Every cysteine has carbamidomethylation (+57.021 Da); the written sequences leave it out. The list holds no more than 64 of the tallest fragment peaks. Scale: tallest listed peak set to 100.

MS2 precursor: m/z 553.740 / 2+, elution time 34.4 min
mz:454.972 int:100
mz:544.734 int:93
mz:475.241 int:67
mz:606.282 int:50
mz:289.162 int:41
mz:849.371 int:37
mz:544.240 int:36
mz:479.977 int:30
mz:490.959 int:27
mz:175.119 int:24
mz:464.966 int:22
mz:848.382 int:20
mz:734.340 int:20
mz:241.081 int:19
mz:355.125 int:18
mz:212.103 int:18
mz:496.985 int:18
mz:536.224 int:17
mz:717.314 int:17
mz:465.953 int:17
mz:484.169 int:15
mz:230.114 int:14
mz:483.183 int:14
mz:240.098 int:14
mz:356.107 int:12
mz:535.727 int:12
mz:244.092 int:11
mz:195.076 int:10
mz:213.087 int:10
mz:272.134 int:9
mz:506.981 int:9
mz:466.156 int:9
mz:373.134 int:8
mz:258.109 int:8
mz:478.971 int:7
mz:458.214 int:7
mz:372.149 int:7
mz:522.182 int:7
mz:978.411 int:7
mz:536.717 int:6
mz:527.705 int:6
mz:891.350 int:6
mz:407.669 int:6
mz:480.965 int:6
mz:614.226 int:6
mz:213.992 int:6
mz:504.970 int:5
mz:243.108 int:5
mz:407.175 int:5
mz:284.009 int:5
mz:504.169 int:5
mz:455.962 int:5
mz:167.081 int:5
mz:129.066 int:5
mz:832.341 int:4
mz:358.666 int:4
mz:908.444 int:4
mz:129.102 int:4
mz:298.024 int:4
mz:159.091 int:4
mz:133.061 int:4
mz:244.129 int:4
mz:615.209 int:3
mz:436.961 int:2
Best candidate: QEN[+0.9840]QMWNR, 0.99
Modifications: deamidation on N3 | Elemental formula: C45H67N15O16S | Theoretical neutral mass: 1105.4611 Da | Explained intensity: 52% | Backbone bonds with an ion: 7 of 7 | Protein match: Protein HEXIM2 (HEXIM2, Q96MH2) | Protein positions: 268-275 | Organism: Homo sapiens | Measured neutral mass: 1105.465 Da | Order taken from the database: none
Matched peaks:
mz:454.972 int:100 (none)
mz:544.734 int:93 (prec-H2O 2+)
mz:475.241 int:67 (y3)
mz:606.282 int:50 (y4)
mz:289.162 int:41 (y2)
mz:849.371 int:37 (y6)
mz:544.240 int:36 (none)
mz:479.977 int:30 (none)
mz:490.959 int:27 (none)
mz:175.119 int:24 (y1)
mz:464.966 int:22 (none)
mz:848.382 int:20 (none)
mz:734.340 int:20 (y5)
mz:241.081 int:19 (b2-NH3)
mz:355.125 int:18 (b3-H2O)
mz:212.103 int:18 (none)
mz:496.985 int:18 (none)
mz:536.224 int:17 (none)
mz:717.314 int:17 (y5-NH3)
mz:465.953 int:17 (none)
mz:484.169 int:15 (b4-NH3)
mz:230.114 int:14 (a2)
mz:483.183 int:14 (b4-H2O)
mz:240.098 int:14 (b2-H2O)
mz:356.107 int:12 (b3-NH3)
mz:535.727 int:12 (none)
mz:244.092 int:11 (internal N[+0.9840]Q)
mz:195.076 int:10 (none)
mz:213.087 int:10 (none)
mz:272.134 int:9 (y2-NH3)
mz:506.981 int:9 (none)
mz:466.156 int:9 (none)
mz:373.134 int:8 (b3)
mz:258.109 int:8 (b2)
mz:478.971 int:7 (none)
mz:458.214 int:7 (y3-NH3)
mz:372.149 int:7 (none)
mz:522.182 int:7 (none)
mz:978.411 int:7 (y7)
mz:536.717 int:6 (none)
mz:527.705 int:6 (none)
mz:891.350 int:6 (none)
mz:407.669 int:6 (none)
mz:480.965 int:6 (none)
mz:614.226 int:6 (b5-H2O)
mz:213.992 int:6 (none)
mz:504.970 int:5 (none)
mz:243.108 int:5 (none)
mz:407.175 int:5 (none)
mz:284.009 int:5 (none)
mz:504.169 int:5 (none)
mz:455.962 int:5 (none)
mz:167.081 int:5 (none)
mz:129.066 int:5 (none)
mz:832.341 int:4 (y6-NH3)
mz:358.666 int:4 (none)
mz:908.444 int:4 (none)
mz:129.102 int:4 (none)
mz:298.024 int:4 (none)
mz:159.091 int:4 (Imm-W)
mz:133.061 int:4 (none)
mz:244.129 int:4 (none)
mz:615.209 int:3 (b5-NH3)
mz:436.961 int:2 (none)

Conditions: Taxonomy: Homo sapiens. The proteins underwent trypsin digestion. How were the ions fragmented? By HCD.